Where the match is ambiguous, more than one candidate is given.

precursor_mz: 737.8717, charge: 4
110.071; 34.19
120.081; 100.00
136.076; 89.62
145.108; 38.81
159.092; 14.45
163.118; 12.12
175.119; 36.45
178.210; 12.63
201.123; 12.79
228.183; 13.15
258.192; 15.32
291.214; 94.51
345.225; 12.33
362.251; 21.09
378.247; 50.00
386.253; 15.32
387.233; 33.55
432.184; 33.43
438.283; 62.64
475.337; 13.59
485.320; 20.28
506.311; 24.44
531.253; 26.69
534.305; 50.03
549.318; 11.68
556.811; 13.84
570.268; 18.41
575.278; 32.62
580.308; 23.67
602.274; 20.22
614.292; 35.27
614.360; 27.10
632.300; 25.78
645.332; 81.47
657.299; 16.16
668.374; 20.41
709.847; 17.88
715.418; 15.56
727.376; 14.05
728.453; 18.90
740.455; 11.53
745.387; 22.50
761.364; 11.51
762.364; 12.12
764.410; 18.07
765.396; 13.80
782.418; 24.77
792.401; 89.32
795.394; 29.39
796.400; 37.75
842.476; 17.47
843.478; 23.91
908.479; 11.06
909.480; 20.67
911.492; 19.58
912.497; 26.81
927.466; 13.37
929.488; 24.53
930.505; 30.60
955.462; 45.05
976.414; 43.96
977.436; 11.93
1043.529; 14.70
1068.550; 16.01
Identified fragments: 291.214 [y1], 145.108 [cleaved tag], 614.292 [b5-H2O], 110.071 [imm H], 432.184 [b3], 531.253 [b4], 632.300 [b5], 745.387 [b6], 362.251 [y2], 709.847 [y11^2], 727.376 [b6-H2O], 475.337 [y3], 345.225 [y2-NH3], 740.455 [y5]
Peptide matches:
#1 (itraq4)-DGDVTITNDGATILSMMDVDHQIAK(itraq4) (90%)
Elemental formula: C118[13C]6H206N32[15N]2O44S2 | Bond coverage: 9 of 24 | From protein: T-complex protein 1 subunit epsilon (Cct5, P80316) | Residues whose order the peaks leave open: D1-D3, T7-L14, S15-D20, H21-Q22

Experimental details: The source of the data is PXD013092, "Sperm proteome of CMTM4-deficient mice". The analysed material came from Mus musculus. The sample: material: sperm; itraq mix: Cmtm4 knockout and wild type. Cleavage enzyme: trypsin. Data were collected on Q Exactive.